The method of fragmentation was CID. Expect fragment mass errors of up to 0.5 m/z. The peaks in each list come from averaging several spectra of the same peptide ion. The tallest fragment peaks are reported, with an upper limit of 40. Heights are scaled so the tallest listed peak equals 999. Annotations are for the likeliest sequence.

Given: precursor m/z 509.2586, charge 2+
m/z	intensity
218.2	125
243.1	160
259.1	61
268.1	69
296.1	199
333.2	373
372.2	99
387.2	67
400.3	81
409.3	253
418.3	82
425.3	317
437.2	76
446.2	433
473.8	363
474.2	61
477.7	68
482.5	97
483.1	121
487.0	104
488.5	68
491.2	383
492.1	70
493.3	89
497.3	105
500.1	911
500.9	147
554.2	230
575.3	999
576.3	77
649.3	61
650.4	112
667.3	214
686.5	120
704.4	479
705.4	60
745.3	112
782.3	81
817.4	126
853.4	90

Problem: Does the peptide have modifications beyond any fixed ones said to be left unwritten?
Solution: Modifications to report: none.

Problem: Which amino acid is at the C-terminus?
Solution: Lysine, i.e. K.

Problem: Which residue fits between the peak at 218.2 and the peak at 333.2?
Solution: The gap is 115.0, which matches aspartate (D), residue mass 115.0.

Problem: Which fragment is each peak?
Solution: 218.2 (y2 +AK); 333.2 (y3 +D); 446.2 (y4 +L); 575.3 (y5 +E); 704.4 (y6 +E); 817.4 (y7 +L); 409.3 (y7(2+)); 296.1 (b3-18); 425.3 (b4-18); 554.2 (b5-18); 667.3 (b6-18); 782.3 (b7-18); 853.4 (b8-18); 500.1 (prec-18(2+)); 576.3 (y5 M+1); 705.4 (y6 M+1)

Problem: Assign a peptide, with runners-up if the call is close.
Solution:
1. EALEELDAK (0.99)

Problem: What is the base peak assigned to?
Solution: mz=575.3; ion=y5; description=the last 5 residues (ELDAK), charge 1+

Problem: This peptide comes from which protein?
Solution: Uncharacterized protein C458.02c (SPAC458.02c, Q9P3W6), residues 16 to 24.

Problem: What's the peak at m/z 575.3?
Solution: m/z 575.3 is y5: the last 5 residues (ELDAK), charge 1+.